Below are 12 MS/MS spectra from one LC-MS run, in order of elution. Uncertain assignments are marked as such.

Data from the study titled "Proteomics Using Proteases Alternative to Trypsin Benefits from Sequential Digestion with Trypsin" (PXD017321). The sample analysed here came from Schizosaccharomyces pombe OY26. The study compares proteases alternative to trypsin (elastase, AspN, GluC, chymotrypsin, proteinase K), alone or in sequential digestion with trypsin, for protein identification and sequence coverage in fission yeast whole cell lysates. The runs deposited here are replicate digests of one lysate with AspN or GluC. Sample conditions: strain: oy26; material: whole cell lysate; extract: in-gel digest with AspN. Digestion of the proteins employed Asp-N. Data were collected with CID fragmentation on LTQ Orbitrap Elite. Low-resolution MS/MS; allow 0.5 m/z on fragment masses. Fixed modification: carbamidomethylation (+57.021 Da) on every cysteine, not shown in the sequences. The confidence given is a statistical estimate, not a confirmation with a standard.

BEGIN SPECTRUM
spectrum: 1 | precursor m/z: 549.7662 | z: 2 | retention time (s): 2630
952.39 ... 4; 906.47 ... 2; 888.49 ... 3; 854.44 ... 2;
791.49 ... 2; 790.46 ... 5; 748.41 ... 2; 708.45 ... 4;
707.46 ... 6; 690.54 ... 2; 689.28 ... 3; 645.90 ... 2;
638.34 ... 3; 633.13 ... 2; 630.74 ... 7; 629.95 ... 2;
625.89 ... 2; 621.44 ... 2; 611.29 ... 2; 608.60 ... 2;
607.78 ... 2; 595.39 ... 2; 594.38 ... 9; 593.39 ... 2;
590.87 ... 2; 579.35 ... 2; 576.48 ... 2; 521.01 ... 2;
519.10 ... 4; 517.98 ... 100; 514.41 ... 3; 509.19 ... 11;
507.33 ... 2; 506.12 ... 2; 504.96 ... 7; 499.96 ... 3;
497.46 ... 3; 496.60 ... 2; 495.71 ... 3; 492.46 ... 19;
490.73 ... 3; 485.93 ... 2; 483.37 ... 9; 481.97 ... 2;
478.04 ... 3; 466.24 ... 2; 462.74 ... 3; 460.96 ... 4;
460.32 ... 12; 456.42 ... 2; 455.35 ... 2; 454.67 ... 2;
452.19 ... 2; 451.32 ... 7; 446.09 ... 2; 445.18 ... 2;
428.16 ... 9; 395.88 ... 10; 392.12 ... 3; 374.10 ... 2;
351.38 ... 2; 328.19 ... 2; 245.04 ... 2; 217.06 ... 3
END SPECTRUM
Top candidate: DEM(ox)LSRGFK - very strong
Mods: oxidation on M3 | Elemental formula: C46H75N13O16S | Calculated monoisotopic mass: 1097.5175 Da | Error: +0.3 ppm | Taxon: Schizosaccharomyces pombe | Order not shown by the fragments: S5-F8
Assignments: 217.06 -> a2, 245.04 -> b2, 392.12 -> b3, 428.16 -> y7(2+), 483.37 -> y8-18(2+), 492.46 -> y8(2+), 594.38 -> y5, 595.39 -> y5 13C, 707.46 -> y6, 854.44 -> y7, 952.39 -> b8

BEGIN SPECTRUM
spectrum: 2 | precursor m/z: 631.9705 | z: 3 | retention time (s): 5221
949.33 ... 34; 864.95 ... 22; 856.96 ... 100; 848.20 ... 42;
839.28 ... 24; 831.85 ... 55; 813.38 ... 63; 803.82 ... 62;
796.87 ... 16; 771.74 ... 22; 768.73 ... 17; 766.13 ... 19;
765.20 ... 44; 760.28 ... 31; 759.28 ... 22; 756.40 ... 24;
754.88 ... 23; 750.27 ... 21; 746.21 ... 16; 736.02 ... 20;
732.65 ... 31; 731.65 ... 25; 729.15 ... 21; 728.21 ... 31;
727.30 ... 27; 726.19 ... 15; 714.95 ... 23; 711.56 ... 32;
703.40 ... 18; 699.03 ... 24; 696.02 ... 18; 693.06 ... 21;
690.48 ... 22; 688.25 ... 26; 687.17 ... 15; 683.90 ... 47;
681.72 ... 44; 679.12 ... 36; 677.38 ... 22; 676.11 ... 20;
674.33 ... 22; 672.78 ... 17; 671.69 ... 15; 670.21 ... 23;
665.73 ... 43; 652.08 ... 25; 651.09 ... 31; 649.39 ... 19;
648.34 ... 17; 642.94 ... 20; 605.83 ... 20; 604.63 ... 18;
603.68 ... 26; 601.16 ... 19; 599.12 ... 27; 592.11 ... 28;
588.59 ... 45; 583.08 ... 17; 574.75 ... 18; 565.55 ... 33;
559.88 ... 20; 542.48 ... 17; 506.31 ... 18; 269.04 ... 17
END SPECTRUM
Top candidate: DDRNTYALKAFASTASY - very strong
Mods: none | Elemental formula: C83H124N22O29 | Calculated monoisotopic mass: 1892.8905 Da | Error: -0.4 ppm | Taxon: Schizosaccharomyces pombe | Order not shown by the fragments: D1-Y6, A7-L8, K9-A10, T14-A15
Assignments: 269.04 -> y2, 565.55 -> y11(2+), 574.75 -> b10(2+), 599.12 -> y6, 648.34 -> b11(2+), 683.90 -> b12(2+), 727.30 -> b13(2+), 746.21 -> y7, 765.20 -> b6, 766.13 -> b6 13C, 813.38 -> b15(2+), 856.96 -> b16(2+), 949.33 -> b8

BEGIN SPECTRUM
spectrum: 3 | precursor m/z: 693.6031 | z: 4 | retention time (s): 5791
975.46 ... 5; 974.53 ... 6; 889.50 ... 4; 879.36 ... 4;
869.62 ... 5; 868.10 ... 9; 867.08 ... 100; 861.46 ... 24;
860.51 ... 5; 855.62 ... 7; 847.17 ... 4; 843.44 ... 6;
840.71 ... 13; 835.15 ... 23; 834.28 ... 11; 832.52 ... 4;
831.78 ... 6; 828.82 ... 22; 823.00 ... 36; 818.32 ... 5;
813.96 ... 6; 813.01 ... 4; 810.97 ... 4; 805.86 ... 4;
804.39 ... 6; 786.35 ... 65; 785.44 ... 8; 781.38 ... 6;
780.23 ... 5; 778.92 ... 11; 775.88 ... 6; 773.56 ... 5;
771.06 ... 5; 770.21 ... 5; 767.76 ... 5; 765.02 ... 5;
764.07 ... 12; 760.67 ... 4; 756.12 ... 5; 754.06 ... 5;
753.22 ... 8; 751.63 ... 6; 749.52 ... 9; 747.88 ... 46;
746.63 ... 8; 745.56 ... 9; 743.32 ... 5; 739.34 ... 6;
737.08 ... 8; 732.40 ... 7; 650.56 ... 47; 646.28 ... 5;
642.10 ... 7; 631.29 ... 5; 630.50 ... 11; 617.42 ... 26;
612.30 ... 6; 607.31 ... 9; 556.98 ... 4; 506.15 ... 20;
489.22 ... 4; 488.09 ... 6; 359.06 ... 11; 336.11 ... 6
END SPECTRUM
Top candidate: (ac)-MDQDYEELRAKFTKIGLNETTVK - moderate; alternatively INDESSVLYWAYKNNIPIYSPALT - very weak
Another sequence also explains some of the peaks.
Assignments (first sequence): 607.31 -> y16(3+), 747.88 -> y19(3+), 804.39 -> y7, 828.82 -> y21(3+), 861.46 -> y8, 867.08 -> y22(3+)

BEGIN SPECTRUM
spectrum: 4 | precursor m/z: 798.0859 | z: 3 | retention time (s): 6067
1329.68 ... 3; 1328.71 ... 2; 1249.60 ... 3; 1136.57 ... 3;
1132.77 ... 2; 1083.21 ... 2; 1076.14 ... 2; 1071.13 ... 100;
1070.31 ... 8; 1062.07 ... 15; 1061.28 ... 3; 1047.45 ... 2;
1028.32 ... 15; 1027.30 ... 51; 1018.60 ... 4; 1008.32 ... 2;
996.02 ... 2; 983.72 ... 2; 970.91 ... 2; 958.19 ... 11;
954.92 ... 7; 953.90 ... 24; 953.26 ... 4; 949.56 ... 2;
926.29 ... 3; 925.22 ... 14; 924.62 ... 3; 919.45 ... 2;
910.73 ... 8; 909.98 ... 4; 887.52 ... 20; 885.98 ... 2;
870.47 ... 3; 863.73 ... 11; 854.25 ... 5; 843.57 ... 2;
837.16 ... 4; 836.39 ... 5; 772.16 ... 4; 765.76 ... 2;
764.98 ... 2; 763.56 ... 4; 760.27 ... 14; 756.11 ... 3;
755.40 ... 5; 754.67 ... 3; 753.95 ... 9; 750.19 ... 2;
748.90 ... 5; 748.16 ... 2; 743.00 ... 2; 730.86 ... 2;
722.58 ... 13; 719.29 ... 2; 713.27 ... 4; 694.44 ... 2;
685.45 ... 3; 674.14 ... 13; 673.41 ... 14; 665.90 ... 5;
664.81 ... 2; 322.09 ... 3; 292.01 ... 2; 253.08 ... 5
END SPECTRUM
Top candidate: DHSFSFNVIPPRYRLSGLSSL - strong
Mods: none | Elemental formula: C109H166N30O31 | Calculated monoisotopic mass: 2391.2335 Da | Error: +1.0 ppm | Taxon: Schizosaccharomyces pombe | Order not shown by the fragments: D1-H2, N7-I9, P10-L21
Assignments: 253.08 -> b2, 322.09 -> b3-18, 673.41 -> y12(2+), 753.95 -> y20-18(3+), 836.39 -> y15(2+), 909.98 -> y16(2+), 953.90 -> y17(2+), 1027.30 -> y18(2+), 1047.45 -> b9, 1062.07 -> y19-17(2+) or y19-18(2+), 1070.31 -> y19(2+)

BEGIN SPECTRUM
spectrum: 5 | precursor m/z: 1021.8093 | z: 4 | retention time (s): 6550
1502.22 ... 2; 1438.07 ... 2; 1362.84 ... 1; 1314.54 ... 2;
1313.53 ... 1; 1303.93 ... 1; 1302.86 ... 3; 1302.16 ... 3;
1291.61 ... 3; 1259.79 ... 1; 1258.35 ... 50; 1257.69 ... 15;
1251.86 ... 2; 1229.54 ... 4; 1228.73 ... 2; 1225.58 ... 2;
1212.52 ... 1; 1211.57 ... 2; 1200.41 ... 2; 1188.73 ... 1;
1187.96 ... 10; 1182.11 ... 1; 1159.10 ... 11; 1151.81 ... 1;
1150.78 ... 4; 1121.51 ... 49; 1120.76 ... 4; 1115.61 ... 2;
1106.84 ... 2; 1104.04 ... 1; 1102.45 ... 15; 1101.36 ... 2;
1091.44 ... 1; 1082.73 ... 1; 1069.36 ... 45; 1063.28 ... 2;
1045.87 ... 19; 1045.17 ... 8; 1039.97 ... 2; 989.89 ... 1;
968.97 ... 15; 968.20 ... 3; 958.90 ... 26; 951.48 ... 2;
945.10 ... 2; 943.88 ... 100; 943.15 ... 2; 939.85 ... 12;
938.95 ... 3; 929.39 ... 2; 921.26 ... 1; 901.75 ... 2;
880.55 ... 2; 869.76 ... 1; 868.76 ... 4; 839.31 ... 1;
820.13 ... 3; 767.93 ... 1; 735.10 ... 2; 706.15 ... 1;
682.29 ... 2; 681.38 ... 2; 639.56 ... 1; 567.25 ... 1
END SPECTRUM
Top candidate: DVVPLSLGVAMEGNVFGVVCPRNTPIPTIKKRTFTTVA - very strong
Mods: only the fixed ones | Elemental formula: C183H303N49O52S2 | Calculated monoisotopic mass: 4083.2013 Da | Error: +1.7 ppm | Taxon: Schizosaccharomyces pombe | Order not shown by the fragments: D1-V3, L7-V9, M11-E12, N14-V15, C20-A38
Assignments: 868.76 -> y23(3+), 880.55 -> b9, 939.85 -> y25(3+), 951.48 -> b10, 958.90 -> y26(3+), 1069.36 -> y29(3+), 1101.36 -> y19(2+), 1150.78 -> y20(2+), 1159.10 -> y32(3+), 1187.96 -> y33(3+), 1200.41 -> y21(2+), 1225.58 -> y34(3+), 1228.73 -> y22(2+), 1257.69 -> y35(3+), 1302.16 -> y23(2+)

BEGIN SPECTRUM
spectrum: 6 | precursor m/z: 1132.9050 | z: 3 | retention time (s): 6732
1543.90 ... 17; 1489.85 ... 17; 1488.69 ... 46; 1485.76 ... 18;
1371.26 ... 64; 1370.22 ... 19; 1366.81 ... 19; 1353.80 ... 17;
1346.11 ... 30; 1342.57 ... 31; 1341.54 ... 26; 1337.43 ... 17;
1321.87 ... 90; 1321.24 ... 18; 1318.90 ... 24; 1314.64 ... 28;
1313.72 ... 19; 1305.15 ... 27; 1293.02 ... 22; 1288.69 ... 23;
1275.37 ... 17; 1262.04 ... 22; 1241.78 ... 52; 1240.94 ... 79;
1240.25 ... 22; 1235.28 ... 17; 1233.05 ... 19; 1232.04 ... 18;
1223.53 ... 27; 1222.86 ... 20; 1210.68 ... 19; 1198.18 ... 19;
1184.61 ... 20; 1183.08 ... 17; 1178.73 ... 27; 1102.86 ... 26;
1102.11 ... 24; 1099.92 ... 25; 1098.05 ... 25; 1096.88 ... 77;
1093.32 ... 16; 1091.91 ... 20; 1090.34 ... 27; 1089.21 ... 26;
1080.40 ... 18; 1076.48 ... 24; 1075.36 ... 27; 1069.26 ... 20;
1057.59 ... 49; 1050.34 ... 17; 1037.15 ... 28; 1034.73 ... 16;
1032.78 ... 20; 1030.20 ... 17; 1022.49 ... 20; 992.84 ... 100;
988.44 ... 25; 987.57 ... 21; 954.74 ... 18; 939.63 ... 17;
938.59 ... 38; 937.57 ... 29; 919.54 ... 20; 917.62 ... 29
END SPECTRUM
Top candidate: DAIKYQAFPNEKKPDEVYVEDPLGNLIGFS - strong
Mods: none | Elemental formula: C156H234N36O49 | Calculated monoisotopic mass: 3395.6925 Da | Error: +0.2 ppm | Taxon: Schizosaccharomyces pombe | Order not shown by the fragments: D1-F8, P9-Y18, V19-E20, P22-L23, G24-S30
Assignments: 917.62 -> y9, 937.57 -> b8, 987.57 -> b17(2+) or y18-18(2+), 1069.26 -> b18(2+), 1183.08 -> b20(2+), 1240.94 -> b21(2+), 1346.11 -> b23(2+)

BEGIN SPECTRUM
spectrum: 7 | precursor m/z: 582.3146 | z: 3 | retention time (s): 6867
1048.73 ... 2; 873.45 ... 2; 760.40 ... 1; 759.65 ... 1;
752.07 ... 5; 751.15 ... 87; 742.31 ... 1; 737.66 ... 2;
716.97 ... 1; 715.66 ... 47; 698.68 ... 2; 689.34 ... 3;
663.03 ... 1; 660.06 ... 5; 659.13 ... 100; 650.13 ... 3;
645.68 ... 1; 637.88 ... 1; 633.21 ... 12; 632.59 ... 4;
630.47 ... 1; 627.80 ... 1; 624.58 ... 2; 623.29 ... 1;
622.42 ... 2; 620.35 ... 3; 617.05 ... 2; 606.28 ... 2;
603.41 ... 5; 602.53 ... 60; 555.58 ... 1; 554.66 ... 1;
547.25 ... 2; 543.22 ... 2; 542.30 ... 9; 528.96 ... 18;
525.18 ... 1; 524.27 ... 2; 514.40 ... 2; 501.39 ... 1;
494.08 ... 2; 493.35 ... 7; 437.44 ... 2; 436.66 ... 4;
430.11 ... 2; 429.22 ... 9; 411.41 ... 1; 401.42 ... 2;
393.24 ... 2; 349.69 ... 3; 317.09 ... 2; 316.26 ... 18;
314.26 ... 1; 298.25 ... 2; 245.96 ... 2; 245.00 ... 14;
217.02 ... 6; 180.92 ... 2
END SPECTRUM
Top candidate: DEALLFALSSGPKFLH - very strong
Mods: none | Elemental formula: C82H125N19O23 | Calculated monoisotopic mass: 1743.9196 Da | Error: +1.4 ppm | Taxon: Schizosaccharomyces pombe | Order not shown by the fragments: D1-E2, G11-H16
Assignments: 217.02 -> a2, 245.00 -> b2, 316.26 -> b3, 349.69 -> y6(2+), 429.22 -> b4, 430.11 -> b4 13C, 436.66 -> y8(2+), 493.35 -> y9(2+), 528.96 -> y10(2+), 542.30 -> b5, 543.22 -> b5 13C, 602.53 -> y11(2+), 659.13 -> y12(2+), 689.34 -> b6, 715.66 -> y13(2+), 751.15 -> y14(2+)

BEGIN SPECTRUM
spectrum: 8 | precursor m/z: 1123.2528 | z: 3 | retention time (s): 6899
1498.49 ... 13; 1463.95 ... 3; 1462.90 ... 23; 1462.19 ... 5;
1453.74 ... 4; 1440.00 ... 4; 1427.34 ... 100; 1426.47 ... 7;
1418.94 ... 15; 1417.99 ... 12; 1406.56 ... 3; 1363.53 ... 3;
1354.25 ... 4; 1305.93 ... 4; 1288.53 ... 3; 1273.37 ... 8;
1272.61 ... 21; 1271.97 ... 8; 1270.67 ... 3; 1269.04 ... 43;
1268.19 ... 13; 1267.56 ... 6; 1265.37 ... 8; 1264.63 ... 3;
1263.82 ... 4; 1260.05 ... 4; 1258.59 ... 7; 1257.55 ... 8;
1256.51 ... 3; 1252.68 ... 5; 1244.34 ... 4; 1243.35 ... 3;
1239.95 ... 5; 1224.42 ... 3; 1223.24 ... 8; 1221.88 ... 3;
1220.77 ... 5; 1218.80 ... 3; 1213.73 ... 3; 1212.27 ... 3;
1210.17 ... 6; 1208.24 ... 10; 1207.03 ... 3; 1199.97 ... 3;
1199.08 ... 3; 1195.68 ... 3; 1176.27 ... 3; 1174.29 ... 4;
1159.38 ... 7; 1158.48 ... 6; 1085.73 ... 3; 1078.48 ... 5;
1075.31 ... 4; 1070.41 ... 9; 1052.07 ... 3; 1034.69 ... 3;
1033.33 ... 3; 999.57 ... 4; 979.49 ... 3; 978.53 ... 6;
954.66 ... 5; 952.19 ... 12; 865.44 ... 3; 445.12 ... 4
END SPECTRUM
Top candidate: (ac)-TTEAAPNLLVLTRHGESEWNKLNLFTGWK - strong
Mods: acetylation on the N-terminus | Elemental formula: C153H235N41O45 | Calculated monoisotopic mass: 3366.7361 Da | Error: +0.1 ppm | Taxon: Schizosaccharomyces pombe | Order not shown by the fragments: T1-A4, A5-L9, V10-W19, N20-K21, N23-K29
Assignments: 445.12 -> b4, 865.44 -> y7, 978.53 -> y8, 979.49 -> y8 13C, 1195.68 -> b21(2+), 1208.24 -> y20(2+), 1220.77 -> y10, 1221.88 -> y10 13C, 1417.99 -> y24-18(2+)

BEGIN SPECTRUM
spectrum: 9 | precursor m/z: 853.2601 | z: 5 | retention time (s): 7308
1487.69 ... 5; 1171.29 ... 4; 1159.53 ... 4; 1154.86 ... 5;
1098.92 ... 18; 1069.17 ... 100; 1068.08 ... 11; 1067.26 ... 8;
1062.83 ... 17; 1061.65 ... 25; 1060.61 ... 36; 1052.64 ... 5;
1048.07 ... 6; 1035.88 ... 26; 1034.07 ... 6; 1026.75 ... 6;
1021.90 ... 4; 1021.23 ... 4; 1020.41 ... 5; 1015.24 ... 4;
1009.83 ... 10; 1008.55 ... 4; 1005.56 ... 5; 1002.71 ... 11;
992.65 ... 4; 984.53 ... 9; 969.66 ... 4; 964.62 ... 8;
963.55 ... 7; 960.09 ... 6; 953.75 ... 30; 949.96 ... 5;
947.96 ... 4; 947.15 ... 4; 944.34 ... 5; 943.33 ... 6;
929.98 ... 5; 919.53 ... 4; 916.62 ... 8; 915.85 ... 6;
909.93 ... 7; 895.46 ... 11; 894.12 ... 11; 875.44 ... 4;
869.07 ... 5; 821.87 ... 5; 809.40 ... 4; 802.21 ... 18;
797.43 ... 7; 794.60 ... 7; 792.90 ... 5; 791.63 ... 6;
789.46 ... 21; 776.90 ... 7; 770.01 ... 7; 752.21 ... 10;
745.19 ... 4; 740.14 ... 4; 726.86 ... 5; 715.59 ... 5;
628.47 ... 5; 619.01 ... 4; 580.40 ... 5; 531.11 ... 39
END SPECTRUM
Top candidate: TKDAESTMTVGTYLAQRLVEIGIKNHFVVPGDYNLRLL - strong
Mods: none | Elemental formula: C191H309N51O57S | Calculated monoisotopic mass: 4261.2569 Da | Error: +1.7 ppm | Taxon: Schizosaccharomyces pombe | Order not shown by the fragments: T1-V19, E20-G22, I23-V28, G31-D32, N34-L38
Assignments: 531.11 -> y9(2+), 628.47 -> y5, 789.46 -> b22(3+), 791.63 -> y6, 963.55 -> y8, 1060.61 -> y9, 1061.65 -> y9 13C, 1098.92 -> y19(2+), 1159.53 -> y10

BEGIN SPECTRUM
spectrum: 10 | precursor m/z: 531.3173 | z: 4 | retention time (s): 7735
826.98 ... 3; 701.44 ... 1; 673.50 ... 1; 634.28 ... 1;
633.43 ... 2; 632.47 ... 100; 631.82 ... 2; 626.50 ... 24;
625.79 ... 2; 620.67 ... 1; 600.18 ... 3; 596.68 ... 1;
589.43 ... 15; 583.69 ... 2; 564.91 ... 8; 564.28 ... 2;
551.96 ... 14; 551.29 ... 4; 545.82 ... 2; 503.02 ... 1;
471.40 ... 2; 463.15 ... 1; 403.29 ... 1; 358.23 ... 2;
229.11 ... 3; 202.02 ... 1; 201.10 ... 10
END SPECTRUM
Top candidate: DIELPEKVASVIKALLANKA - strong
Mods: none | Elemental formula: C96H168N24O29 | Calculated monoisotopic mass: 2121.2409 Da | Error: -0.4 ppm | Taxon: Schizosaccharomyces pombe | Order not shown by the fragments: D1-I2, P5-V8, S10-A20
Assignments: 201.10 -> a2 or y2-17, 229.11 -> b2, 564.28 -> y11(2+), 589.43 -> y17(3+), 600.18 -> y12(2+), 626.50 -> y18-18(3+) or y18-17(3+), 632.47 -> y18(3+), 826.98 -> y16(2+)

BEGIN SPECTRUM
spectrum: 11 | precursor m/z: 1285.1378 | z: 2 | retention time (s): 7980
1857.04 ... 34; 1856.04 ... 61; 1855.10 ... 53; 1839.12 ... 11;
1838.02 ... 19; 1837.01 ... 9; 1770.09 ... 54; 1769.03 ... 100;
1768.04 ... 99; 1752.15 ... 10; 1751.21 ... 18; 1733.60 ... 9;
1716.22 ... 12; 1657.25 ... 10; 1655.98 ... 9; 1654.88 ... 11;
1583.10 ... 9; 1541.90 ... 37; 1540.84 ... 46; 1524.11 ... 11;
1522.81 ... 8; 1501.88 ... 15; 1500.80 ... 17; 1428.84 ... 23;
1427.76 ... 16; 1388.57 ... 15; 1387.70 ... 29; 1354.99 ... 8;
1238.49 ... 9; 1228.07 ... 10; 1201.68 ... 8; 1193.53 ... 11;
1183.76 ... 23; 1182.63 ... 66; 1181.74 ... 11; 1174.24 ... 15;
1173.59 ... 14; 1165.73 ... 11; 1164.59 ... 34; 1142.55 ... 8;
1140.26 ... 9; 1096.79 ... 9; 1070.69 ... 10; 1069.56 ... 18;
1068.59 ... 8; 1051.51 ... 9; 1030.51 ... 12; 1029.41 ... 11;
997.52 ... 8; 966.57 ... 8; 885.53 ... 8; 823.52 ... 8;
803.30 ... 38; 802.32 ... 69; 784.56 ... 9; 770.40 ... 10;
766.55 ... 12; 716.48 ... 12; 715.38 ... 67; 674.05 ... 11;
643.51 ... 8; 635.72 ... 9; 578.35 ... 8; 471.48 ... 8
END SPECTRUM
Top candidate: DAKVGPSEATLLNMLNISPFTYGM - strong
Mods: none | Elemental formula: C114H181N27O36S2 | Calculated monoisotopic mass: 2568.2604 Da | Error: +0.3 ppm | Taxon: Schizosaccharomyces pombe | Order not shown by the fragments: D1-G5, P6-E8, A9-L11, N13-M14, P19-M24
Assignments: 471.48 -> b5, 715.38 -> y6, 716.48 -> y6 13C, 766.55 -> b8-18, 784.56 -> b8, 802.32 -> y7, 803.30 -> y7 13C, 1029.41 -> y9, 1051.51 -> b11-18, 1069.56 -> b11, 1070.69 -> b11 13C, 1142.55 -> y10, 1164.59 -> b12-18, 1165.73 -> b12-18 13C, 1182.63 -> b12, 1183.76 -> b12 13C, 1387.70 -> y12, 1388.57 -> y12 13C, 1427.76 -> b14, 1500.80 -> y13, 1501.88 -> y13 13C, 1522.81 -> b15-18, 1540.84 -> b15, 1541.90 -> b15 13C, 1654.88 -> b16, 1655.98 -> b16 13C, 1768.04 -> b17, 1769.03 -> b17 13C, 1837.01 -> b18-18, 1838.02 -> b18-17, 1839.12 -> b18-17 13C, 1855.10 -> b18, 1856.04 -> b18 13C

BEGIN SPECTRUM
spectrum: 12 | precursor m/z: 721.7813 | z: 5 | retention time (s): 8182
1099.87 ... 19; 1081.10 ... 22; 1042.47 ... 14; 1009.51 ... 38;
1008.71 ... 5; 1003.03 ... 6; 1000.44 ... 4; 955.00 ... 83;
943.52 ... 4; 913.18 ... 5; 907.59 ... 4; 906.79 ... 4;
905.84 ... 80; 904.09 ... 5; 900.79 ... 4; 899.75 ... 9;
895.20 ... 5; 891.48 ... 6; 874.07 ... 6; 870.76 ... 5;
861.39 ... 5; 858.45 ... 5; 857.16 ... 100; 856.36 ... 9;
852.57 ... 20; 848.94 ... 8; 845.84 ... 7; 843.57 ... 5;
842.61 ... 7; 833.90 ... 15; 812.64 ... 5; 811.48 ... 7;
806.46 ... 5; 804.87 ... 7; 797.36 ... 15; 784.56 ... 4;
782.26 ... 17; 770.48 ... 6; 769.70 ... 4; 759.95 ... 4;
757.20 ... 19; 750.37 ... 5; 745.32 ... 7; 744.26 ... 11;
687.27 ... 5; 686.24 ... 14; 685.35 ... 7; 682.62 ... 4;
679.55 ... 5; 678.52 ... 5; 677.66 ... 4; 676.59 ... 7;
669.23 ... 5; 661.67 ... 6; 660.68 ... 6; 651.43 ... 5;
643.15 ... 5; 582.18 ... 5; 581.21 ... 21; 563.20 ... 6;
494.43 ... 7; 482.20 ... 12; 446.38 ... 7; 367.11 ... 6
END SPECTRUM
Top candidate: DLIVEAINKAGYEGKIKIGLDVASSEFYVDGKY - strong
Mods: none | Elemental formula: C165H258N38O52 | Calculated monoisotopic mass: 3603.8712 Da | Error: -0.3 ppm | Taxon: Schizosaccharomyces pombe | Order not shown by the fragments: D1-G19, L20-E26, G31-Y33
Assignments: 367.11 -> y3, 482.20 -> y4, 581.21 -> y5, 582.18 -> y5 13C, 744.26 -> y6, 745.32 -> y6 13C, 797.36 -> y14(2+), 848.94 -> b16-18(2+), 891.48 -> y7, 905.84 -> b26(3+), 955.00 -> b27(3+)